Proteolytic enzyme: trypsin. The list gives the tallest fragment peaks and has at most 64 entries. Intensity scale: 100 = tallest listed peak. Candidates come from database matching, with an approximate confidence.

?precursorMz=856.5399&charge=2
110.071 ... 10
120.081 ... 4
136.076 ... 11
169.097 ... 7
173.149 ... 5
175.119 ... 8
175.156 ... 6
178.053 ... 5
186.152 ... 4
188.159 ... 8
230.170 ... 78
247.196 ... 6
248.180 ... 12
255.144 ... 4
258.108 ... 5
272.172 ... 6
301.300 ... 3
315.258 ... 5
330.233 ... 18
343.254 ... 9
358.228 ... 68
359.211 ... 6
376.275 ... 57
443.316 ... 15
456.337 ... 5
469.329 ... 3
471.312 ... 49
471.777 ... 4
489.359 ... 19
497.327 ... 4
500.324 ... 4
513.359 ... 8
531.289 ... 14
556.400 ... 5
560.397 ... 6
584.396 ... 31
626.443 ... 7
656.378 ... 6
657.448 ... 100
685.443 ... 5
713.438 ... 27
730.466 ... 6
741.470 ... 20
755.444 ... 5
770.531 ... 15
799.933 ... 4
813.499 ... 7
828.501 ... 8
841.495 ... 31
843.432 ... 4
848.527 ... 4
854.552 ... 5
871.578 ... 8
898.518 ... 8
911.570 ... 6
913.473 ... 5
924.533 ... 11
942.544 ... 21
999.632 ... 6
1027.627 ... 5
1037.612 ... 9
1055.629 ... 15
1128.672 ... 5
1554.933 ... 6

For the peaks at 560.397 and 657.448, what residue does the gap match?
For a gap of 97.051, the match is proline (P), with residue mass 97.053.

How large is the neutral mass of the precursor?
In daltons, 1711.065, from (m/z − 1.00728) × 2.

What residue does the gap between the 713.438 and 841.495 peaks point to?
Delta = 128.057; match: glutamine (Q) (residue mass 128.059).

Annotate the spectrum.
int PA 169.097
tag ion 230.170
int EQ 258.108
a1 330.233
b1 358.228
y1 376.275
a2 443.316
b2 471.312
y2 489.359
y7²⁺ 500.324
a3 556.400
y3 560.397
b3 584.396
y4 657.448
a4 685.443
b4 713.438
y5 770.531
a5 813.499
b5 841.495
y6-NH3 854.552
y6 871.578
b6-H2O 924.533
b6 942.544
y7 999.632
a7 1027.627
b7-H2O 1037.612
b7 1055.629
y8 1128.672

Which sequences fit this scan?
  [+229.1629]-QLLEQTLPAIK[+229.1629] (0.99)

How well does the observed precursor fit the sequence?
The calculated value is m/z 856.5398, and the resulting error is +0.2 ppm.

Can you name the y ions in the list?
y1, y2, y3, y4, y5, y6, y7 and y8.